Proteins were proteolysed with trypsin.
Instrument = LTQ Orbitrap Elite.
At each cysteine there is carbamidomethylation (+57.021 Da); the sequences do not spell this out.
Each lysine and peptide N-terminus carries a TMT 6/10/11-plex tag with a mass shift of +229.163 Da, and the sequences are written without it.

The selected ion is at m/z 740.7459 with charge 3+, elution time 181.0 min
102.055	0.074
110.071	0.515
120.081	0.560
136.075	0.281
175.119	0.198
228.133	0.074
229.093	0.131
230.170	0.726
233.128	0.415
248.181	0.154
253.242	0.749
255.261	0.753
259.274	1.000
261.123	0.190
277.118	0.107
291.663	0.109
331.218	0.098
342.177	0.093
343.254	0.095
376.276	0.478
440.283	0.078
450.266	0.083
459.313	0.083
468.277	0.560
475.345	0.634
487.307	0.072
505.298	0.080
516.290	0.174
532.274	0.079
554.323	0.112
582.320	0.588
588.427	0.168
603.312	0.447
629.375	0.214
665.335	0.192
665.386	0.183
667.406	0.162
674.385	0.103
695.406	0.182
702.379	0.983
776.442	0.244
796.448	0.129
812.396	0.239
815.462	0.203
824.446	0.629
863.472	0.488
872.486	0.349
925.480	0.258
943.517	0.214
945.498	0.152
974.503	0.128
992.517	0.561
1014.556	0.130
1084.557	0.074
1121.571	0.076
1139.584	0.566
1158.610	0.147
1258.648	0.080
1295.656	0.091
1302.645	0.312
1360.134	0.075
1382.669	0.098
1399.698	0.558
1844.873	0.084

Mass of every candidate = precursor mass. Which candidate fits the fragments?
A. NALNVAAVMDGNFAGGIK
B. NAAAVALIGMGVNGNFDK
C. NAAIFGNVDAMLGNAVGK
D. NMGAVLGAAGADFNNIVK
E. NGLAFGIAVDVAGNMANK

Candidate D.

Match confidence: secure, 99%
Explained peaks:
120.081  F immonium
228.133  int GAV
230.170  intact tag
342.177  int NNI
376.276  y1
475.345  y2
532.274  b3
588.427  y3
603.312  b4
674.385  a5
702.379  b5
815.462  b6
872.486  b7
943.517  b8
1014.556  b9
Likely also present: THNLEPYFESFINNLR (3+, m/z 741.72): y1 175.119, b2 468.277, y4 516.290, b3 582.320, y5 629.375, b4 695.406, y6 776.442, b5 824.446, y7 863.472, y8 992.517, b7 1084.557, y9 1139.584, y10 1302.645, y11 1399.698